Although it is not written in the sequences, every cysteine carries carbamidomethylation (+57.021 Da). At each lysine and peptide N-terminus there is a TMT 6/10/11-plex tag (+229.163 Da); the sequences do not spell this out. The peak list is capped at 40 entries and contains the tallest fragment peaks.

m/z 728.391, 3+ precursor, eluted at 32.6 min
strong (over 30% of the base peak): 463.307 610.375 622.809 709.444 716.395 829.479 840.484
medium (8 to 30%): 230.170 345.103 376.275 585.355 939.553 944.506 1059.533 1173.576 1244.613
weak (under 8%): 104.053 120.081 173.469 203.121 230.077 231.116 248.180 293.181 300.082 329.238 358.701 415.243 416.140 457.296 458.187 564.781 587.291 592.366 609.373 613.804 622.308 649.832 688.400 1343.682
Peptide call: VQQMIDDNAVMVFSK (prob. 99%)
Mods: only the fixed ones
Calculated mass: 2182.1532 Da
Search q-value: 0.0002
Protein match: Glutaredoxin domain-containing protein (CTHT_0068860, G0SH63)
Organism: Chaetomium thermophilum
Stretches of unproven order: none
Interpreted peaks: y1 at 376.275 | y2 at 463.307 | y3 at 610.375 | y4 at 709.444 | y5 at 840.484 | y6 at 939.553 | b1 at 329.238 | b2 at 457.296 | b3 at 585.355 | b4 at 716.395 | b5 at 829.479 | b6 at 944.506 | b7 at 1059.533 | b8 at 1173.576 | b9 at 1244.613 | b10 at 1343.682 | y3-H2O at 592.366 | a4 at 688.400 | internal VM-CO at 203.121 | internal DN at 230.077 | internal VM at 231.116 | internal DDN at 345.103 | internal DDNA at 416.140 | internal IDDN at 458.187 | imm M at 104.053 | imm F at 120.081 | intact tag at 230.170

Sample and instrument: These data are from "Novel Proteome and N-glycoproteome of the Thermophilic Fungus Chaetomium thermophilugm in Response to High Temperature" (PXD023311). Sample species: Thermochaetoides thermophila. The enzyme used for digestion was trypsin. Peptides were fragmented with HCD and the spectra were recorded on Q Exactive Plus.